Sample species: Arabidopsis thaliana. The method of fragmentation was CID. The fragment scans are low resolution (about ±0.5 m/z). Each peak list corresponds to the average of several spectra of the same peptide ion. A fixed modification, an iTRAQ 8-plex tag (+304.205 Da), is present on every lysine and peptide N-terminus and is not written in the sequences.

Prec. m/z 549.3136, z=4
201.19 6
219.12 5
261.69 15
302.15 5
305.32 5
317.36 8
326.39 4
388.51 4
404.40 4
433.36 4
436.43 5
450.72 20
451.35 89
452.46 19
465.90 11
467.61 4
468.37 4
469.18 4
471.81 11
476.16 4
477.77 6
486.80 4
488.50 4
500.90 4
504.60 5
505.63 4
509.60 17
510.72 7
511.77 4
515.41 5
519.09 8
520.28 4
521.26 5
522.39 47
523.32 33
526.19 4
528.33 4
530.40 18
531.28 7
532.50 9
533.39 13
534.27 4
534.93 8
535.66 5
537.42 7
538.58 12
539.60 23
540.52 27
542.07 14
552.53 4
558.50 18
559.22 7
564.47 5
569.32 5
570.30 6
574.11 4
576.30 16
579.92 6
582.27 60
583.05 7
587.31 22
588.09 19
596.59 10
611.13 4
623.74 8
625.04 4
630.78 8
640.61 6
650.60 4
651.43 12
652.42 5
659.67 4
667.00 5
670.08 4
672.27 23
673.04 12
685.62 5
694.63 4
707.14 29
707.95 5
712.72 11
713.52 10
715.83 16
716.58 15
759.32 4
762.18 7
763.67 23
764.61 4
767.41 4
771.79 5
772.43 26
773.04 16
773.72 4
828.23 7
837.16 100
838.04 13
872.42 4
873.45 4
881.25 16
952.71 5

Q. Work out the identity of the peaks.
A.
ion	m/z
y1	451.35
y2	522.39
y3	651.43
y8(2+)	623.74
b3	650.60
b11(2+)	772.43
b12(2+)	837.16
b10-18(2+)	707.14
b4 or b11-18(2+)	763.67
y3 iso1	652.42

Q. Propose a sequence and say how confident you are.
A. FPTLVSHQESLEAK, confident

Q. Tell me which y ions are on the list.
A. y1, y2, y3 and y8.

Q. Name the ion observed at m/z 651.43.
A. It is y3 at m/z 651.43: the last 3 residues (EAK), charge 1+.